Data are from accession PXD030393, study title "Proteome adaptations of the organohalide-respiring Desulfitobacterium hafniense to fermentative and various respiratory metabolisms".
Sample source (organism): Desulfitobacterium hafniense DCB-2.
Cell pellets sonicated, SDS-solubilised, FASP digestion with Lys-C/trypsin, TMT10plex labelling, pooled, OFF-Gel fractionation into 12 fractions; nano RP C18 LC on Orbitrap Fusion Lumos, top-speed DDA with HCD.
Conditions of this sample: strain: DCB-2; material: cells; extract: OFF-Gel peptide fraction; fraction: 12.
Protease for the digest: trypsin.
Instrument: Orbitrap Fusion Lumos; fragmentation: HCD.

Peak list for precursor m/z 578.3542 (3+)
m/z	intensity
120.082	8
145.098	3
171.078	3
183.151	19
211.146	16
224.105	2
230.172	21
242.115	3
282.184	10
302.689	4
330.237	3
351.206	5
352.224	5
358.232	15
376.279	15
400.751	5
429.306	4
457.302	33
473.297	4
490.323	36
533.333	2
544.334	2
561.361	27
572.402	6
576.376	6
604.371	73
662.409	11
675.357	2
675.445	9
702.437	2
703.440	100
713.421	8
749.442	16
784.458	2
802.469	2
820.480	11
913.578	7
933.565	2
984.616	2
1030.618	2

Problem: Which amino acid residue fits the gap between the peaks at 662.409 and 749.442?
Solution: Delta = 87.033; match: serine (S) (residue mass 87.032).

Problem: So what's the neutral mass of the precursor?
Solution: Applying (m/z − 1.00728) × 3 yields 1732.041 Da.

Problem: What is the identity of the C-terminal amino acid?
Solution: It is lysine (K).

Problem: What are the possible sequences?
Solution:
1. (+229.16)-QVFVPLASTANK(+229.16) | almost certain

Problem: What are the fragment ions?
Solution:
703.440 b_4
604.371 b_3
490.323 y_2
457.302 b_2
561.361 y_3
230.172 cleaved tag
183.151 int(PL-CO)
749.442 y_5
211.146 int(PL)
376.279 y_1
358.232 b_1
662.409 y_4
820.480 y_6
282.184 int(PLA)
675.445 a_4
120.082 F immonium
913.578 b_6
576.376 a_3
473.297 y_2-NH3
429.306 a_2
330.237 a_1
802.469 y_6-H2O
933.565 y_7
1030.618 y_8
544.334 y_3-NH3
984.616 b_7

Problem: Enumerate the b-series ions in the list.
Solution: b1, b2, b3, b4, b6 and b7.

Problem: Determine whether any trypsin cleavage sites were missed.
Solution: None were missed.

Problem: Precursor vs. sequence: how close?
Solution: The expected m/z is 578.3502, making the error +6.8 ppm.

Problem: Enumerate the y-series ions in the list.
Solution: y1, y2, y3, y4, y5, y6, y7 and y8.